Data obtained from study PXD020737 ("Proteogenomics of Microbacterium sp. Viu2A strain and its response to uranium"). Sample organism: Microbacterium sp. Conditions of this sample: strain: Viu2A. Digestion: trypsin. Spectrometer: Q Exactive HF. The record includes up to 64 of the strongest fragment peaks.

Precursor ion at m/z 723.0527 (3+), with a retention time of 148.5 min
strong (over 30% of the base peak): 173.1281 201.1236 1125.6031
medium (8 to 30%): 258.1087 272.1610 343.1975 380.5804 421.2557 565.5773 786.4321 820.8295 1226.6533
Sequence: SLADAIEAAVTPLEHLDVFR
ID confidence: high, 90%
Next best: nothing close
Modified residues: none
Precursor mass error: +1.9 ppm
Bond coverage: 6 of 19
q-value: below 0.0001
Precursor neutral mass: 2166.136 Da
Identified fragments: 173.1281 [a2]; 201.1236 [b2]; 258.1087 [internal ADA]; 272.1610 [b3]; 343.1975 [internal AAVT]; 421.2557 [y3]; 786.4321 [y6]; 1125.6031 [y9]; 1226.6533 [y10]